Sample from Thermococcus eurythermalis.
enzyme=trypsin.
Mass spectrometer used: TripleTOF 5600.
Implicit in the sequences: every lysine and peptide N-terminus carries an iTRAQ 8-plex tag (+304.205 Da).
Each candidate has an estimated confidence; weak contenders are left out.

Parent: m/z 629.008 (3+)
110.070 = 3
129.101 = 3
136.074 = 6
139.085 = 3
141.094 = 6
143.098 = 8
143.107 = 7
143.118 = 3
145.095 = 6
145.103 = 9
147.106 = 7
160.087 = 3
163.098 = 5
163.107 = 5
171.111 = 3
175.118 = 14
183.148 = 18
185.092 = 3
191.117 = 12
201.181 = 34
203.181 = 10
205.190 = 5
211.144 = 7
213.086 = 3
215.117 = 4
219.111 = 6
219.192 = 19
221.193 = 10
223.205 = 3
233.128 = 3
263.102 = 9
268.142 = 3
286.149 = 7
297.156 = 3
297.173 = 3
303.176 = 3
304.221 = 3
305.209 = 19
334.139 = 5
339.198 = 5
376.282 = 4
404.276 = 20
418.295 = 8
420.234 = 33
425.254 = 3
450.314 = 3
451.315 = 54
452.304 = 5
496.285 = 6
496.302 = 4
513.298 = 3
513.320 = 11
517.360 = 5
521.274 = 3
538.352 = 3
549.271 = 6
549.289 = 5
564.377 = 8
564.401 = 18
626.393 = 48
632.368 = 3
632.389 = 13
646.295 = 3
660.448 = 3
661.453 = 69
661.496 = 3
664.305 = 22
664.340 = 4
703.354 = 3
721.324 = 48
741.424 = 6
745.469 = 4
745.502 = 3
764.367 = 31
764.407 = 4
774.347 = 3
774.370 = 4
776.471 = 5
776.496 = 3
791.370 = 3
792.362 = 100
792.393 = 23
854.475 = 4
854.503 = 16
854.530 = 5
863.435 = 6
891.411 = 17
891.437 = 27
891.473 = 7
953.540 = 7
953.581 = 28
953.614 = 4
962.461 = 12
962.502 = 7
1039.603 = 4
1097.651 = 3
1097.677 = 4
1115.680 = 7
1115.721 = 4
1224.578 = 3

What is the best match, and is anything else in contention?
DEDGAVAFDPLK
Estimated confidence: firm

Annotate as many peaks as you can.
792.36 [b5+], 661.45 [y3+], 451.32 [y1+], 721.32 [b4+], 420.23 [b1+], 764.37 [a5+], 891.44 [b6+], 664.31 [b3+], 305.21 [tag ion], 564.40 [y2+], 962.46 [b7+], 863.44 [a6+], 776.47 [y4+], 549.29 [b2+], 334.14 [AFD internal], 1224.58 [b9+], 774.35 [b5-H2O+], 521.27 [a2+], 646.30 [b3-H2O+]

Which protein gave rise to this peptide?
Formate dehydrogenase (TEU_06130, A0A097QTY6), residues 66 to 77.